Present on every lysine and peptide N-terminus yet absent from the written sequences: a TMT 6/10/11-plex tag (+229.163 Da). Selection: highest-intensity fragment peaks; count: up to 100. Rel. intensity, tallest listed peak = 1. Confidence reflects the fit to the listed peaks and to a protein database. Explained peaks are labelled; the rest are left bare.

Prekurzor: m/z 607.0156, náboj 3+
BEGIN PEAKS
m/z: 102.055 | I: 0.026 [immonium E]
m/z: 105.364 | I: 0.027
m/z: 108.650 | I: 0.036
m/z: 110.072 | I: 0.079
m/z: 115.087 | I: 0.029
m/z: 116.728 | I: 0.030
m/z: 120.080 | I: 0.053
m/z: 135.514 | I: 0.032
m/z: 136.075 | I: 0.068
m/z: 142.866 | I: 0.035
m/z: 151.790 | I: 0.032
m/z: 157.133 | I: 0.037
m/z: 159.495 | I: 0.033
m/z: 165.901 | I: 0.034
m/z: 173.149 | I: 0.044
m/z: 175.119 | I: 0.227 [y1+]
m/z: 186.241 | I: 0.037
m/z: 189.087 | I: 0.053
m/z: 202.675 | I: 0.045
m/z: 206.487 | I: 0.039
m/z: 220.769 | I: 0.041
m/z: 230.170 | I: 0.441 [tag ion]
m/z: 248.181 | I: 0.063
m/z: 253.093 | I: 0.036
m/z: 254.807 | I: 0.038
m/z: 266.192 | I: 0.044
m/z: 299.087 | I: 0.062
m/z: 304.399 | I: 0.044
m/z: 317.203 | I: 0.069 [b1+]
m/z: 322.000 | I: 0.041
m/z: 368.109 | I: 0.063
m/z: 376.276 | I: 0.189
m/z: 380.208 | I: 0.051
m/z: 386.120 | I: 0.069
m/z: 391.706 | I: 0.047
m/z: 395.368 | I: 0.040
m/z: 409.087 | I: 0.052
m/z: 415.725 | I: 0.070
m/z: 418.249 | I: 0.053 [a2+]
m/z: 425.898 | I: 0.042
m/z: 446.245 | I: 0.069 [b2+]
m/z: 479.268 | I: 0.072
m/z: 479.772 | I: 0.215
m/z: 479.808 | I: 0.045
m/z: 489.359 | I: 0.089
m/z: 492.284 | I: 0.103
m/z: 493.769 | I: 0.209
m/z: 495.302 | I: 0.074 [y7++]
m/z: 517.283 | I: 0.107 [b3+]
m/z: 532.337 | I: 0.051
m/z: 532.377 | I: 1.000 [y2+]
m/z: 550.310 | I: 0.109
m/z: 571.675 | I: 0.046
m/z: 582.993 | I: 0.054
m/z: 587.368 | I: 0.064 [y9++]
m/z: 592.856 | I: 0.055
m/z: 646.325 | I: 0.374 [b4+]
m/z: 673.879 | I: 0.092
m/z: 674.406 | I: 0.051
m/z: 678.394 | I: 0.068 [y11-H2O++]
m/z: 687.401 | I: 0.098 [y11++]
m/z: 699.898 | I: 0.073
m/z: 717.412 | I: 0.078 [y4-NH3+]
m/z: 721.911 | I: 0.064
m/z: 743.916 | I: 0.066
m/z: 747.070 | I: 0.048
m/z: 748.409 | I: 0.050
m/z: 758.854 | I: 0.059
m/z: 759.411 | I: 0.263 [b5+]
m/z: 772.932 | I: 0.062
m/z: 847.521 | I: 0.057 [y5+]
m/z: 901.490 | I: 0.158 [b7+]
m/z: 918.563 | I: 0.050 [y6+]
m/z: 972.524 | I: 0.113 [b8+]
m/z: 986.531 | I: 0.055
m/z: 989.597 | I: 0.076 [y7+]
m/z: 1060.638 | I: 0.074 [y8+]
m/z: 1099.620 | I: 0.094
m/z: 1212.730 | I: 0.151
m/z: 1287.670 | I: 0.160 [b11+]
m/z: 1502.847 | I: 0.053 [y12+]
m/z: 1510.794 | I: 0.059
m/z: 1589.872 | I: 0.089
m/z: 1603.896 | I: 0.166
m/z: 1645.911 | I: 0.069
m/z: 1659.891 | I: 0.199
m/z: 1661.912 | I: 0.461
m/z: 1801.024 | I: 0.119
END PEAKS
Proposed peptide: SEAELAAALSDKR
Confidence in the match: confident
PTMs: only the fixed ones
Molecular formula: C72[13C]8H137N19[15N]2O26
Monoisotopic mass: 1818.0253 Da
Explained intensity: 44%
Cleavages seen: 10 of 12
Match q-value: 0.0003
Neutral mass: 1818.025 Da
Residues whose order the peaks leave open: L9-D11

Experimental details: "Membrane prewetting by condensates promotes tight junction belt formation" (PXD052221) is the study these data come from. Sample organism: Canis lupus familiaris. Time-resolved APEX2 proximity proteomics of ZO-1 in MDCK-II cells after a calcium switch, to follow how tight junction composition changes during belt assembly. Samples are compared with the calcium-depleted state (time zero) using TMT10plex labelling. Recorded for this sample: strain: MDCK-II. Digested with trypsin. Acquisition instrument: Orbitrap Fusion Lumos.